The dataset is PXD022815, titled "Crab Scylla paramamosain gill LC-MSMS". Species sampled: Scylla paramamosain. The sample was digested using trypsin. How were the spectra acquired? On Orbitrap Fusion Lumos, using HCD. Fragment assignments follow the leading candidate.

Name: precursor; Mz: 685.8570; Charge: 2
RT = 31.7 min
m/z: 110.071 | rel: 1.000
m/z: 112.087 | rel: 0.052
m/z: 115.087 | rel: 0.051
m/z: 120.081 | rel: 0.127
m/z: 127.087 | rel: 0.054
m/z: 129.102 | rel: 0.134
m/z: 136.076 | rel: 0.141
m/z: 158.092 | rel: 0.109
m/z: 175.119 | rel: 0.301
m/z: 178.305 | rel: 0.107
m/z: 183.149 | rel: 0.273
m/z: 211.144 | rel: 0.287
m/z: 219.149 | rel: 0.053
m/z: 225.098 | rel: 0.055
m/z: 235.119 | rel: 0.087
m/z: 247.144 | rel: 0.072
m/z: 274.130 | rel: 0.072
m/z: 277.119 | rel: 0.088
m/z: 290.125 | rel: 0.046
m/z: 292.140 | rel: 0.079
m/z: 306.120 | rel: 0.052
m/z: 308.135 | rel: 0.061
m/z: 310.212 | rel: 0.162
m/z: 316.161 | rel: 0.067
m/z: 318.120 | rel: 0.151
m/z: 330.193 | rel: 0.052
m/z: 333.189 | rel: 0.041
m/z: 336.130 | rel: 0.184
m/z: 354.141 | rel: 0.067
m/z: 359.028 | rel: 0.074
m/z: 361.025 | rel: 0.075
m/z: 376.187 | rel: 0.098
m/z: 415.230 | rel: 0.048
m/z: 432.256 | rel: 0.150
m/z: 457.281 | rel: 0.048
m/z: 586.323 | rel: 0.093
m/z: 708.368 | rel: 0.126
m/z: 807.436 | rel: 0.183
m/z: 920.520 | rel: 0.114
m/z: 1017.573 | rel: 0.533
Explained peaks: 175.119 [y1]; 333.189 [y3]; 432.256 [y4]; 708.368 [y6]; 807.436 [y7]; 920.520 [y8]; 1017.573 [y9]; 354.141 [b3]; 158.092 [y1-NH3]; 316.161 [y3-NH3]; 415.230 [y4-NH3]; 336.130 [b3-H2O]; 183.149 [internal PI-CO]; 211.144 [internal PI]; 219.149 [internal VF-CO]; 225.098 [internal SH]; 235.119 [internal HP]; 247.144 [internal VF]; 277.119 [internal FE]; 310.212 [internal PIV]; 376.187 [internal VFE]; 457.281 [internal PIVF]; 586.323 [internal PIVFE]; 110.071 [immonium H]; 112.087 [immonium R-NH3]; 120.081 [immonium F]
Potential peptides: {"ESHPIVFEVGTR": "firm, 99%"}
Mods: none
Chemical formula: C61H95N17O19
Precursor mass error: +0.3 ppm
Share of listed intensity explained: 79%
Backbone bonds with an ion: 7 of 11
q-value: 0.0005
Organism: Scylla paramamosain
Neutral mass: 1369.699 Da
Residues whose order the peaks leave open: E1-H3, F7-E8, G10-T11